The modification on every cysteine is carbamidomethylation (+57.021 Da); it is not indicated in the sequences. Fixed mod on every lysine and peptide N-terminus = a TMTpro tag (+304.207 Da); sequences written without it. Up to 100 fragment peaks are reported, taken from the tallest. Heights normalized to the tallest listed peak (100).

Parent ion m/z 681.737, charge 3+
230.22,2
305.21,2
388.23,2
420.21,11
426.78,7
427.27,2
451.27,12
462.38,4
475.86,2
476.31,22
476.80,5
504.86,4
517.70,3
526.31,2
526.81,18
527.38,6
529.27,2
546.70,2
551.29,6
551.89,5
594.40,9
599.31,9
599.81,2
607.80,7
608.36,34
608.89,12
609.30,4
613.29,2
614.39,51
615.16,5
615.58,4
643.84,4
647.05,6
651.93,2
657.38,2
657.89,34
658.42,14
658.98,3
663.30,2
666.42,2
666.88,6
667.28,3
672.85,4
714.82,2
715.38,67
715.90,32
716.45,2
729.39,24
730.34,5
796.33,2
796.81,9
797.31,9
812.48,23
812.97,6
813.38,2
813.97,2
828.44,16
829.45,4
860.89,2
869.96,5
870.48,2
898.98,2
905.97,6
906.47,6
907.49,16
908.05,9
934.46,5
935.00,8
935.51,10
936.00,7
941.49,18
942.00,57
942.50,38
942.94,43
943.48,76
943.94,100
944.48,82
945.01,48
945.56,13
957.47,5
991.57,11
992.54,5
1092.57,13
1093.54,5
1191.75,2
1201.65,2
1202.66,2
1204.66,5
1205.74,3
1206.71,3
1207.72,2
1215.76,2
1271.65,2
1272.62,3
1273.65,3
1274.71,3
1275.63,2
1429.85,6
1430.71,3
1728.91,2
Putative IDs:
1. DKVTYVDYK, firm, 99%
PTMs: only the fixed ones
Monoisotopic mass: 2042.1870 Da
Backbone bonds with an ion: 8 of 8
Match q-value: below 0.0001
Measured neutral mass: 2042.189 Da
Stretches of unproven order: none
Assigned peaks: 420.21 b1 | 426.78 b2 2+ | 451.27 y1 | 476.31 b3 2+ | 526.81 b4 2+ | 599.31 b5-H2O 2+ | 608.36 b5 2+ | 614.39 y2 | 657.89 b6 2+ | 715.38 b7 2+ | 729.39 y3 | 730.34 y3 isotope | 796.81 b8 2+ | 812.48 y8 2+ | 828.44 y4 | 829.45 y4 isotope | 991.57 y5 | 992.54 y5 isotope | 1092.57 y6 | 1093.54 y6 isotope | 1191.75 y7 | 1215.76 b5 | 1429.85 b7 | 1430.71 b7 isotope

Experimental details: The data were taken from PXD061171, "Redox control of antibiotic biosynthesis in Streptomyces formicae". Species sampled: Streptomyces formicae. Digestion: trypsin. Mass spectrometer: Orbitrap Eclipse. Fragmentation method: CID. Low-resolution MS/MS; allow 0.5 m/z on fragment masses.